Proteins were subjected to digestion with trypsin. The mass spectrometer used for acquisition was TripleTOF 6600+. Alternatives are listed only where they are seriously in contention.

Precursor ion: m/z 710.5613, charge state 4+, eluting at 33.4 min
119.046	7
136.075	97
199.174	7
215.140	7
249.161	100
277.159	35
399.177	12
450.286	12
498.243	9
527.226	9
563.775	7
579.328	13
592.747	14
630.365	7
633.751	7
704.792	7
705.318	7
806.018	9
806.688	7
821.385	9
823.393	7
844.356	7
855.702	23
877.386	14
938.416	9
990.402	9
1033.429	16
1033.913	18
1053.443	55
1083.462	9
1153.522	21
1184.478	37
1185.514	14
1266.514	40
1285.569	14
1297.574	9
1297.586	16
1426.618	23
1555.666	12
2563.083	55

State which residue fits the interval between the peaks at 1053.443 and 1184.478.
The two peaks differ by 131.035; this matches methionine (M), residue mass 131.040.

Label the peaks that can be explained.
ion	m/z
y3 +KFR	450.286
y4 +E	579.328
y6 +DE	823.393
y7 +D	938.416
y8 +D	1053.443
y8^2	527.226
y9 +M	1184.478
y9^2	592.747
y10 +L	1297.574
y11 +E	1426.618
y12 +E	1555.666
y16^2	1033.429
y20^3	806.018
y21 +F	2563.083
b2 +YI	277.159
b10	1153.522
a2	249.161
internal FGGH	399.177
immonium Y	136.075

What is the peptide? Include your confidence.
YIFGGHVSEYMEELMDDDEEKFR - 0.99

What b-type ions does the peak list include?
b2 and b10.

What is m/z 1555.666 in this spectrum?
The m/z 1555.666 peak is y12, meaning the last 12 residues (EELMDDDEEKFR), charge 1+.

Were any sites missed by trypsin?
Yes: after K21 (1 in all).

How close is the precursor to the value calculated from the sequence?
Theoretical m/z 710.5611; mass error +0.3 ppm.